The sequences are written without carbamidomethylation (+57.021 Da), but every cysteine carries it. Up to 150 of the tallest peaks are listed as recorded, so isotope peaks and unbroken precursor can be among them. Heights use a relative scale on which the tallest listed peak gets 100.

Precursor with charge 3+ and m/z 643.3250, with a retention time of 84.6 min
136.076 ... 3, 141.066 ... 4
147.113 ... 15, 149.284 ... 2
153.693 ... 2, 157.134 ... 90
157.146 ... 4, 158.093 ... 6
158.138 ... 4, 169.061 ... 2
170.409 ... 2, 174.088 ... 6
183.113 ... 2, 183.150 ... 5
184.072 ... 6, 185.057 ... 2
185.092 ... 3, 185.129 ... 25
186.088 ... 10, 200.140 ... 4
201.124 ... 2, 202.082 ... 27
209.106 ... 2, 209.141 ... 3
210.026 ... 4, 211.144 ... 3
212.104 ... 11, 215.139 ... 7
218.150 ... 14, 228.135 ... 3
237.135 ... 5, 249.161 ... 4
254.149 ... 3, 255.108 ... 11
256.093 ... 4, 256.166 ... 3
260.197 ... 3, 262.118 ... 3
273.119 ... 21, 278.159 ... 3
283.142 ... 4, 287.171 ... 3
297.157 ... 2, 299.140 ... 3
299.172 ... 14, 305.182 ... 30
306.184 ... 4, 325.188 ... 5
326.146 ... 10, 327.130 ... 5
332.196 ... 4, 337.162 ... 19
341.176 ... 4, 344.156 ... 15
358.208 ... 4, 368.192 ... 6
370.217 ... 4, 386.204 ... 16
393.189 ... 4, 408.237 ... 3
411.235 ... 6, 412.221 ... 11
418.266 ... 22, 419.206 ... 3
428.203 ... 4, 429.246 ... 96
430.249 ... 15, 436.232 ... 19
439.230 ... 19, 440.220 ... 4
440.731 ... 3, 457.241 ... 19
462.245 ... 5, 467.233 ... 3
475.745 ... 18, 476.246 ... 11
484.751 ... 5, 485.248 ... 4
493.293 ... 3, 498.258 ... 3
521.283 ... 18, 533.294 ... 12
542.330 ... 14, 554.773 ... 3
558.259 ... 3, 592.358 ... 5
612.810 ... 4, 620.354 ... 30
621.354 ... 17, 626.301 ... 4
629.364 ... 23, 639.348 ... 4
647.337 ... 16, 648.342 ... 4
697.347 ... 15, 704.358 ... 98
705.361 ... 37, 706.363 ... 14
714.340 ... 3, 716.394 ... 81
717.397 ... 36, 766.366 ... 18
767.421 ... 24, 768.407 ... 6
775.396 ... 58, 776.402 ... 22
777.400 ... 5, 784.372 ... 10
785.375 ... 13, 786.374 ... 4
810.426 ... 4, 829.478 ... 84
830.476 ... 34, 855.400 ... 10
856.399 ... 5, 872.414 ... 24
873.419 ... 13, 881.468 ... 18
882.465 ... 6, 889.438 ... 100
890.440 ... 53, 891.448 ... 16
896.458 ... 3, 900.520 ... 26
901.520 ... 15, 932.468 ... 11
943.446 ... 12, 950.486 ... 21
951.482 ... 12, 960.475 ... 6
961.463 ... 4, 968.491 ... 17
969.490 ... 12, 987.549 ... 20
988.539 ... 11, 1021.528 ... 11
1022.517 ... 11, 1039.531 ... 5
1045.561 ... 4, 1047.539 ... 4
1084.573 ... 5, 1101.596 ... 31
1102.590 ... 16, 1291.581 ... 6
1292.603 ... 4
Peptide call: ALAQHVFNSANAGNDLSAK
Confidence in the match: confident, 99%
Lower-ranked matches: none
Mods: none | Elemental formula: C82H130N26O28 | Calculated monoisotopic mass: 1926.9548 Da | Bonds covered: 16 of 18 | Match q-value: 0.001 | Order not shown by the fragments: A1-L2, Q4-H5
Fragment assignments: y_9 889.44; y_7 704.36; a_2 157.13; y_8 775.40; y_9 isotope 890.44; y_7 isotope 705.36; y_3 305.18; b_6 620.35; internal NS 202.08; b_2 185.13; b_7 767.42; y_4 418.27; y_8 isotope 776.40; b_9-H2O 950.49; internal NSA 273.12; internal AQH 337.16; internal AQHV 436.23; b_5 521.28; b_8 881.47; b_9-H2O++ 475.75; b_9 968.49; b_6 isotope 621.35; y_6 647.34; y_9 2nd isotope 891.45; internal SANA 344.16; y_1 147.11; y_7 2nd isotope 706.36; y_2 218.15; b_9-H2O isotope 951.48; y_5 533.29; b_9 isotope 969.49; y_10-NH3 943.45; internal NSA-H2O 255.11; b_9-H2O++ isotope 476.25; b_10-H2O 1021.53; internal AN 186.09; y_13-NH3 1291.58; y_10 960.48; internal AN-CO 158.09; b_8 isotope 882.47; internal NS-H2O 184.07; internal NS-CO 174.09; b_10 1039.53; y_8 2nd isotope 777.40; internal HV 237.14; b_9++ 484.75; a_6 592.36; b_12++ 612.81; y_2-H2O 200.14; y_6 isotope 648.34; b_9++ isotope 485.25; a_2 isotope 158.14; y_3 isotope 306.18; internal FN 262.12; a_5 493.29; b_3 256.17; y_3-H2O 287.17; internal HV-CO 209.14; y_2-NH3 201.12

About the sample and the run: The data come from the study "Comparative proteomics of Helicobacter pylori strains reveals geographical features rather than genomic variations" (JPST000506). Conditions of this sample: organism: Helicobacter pylori. Peptides were produced with trypsin as the protease.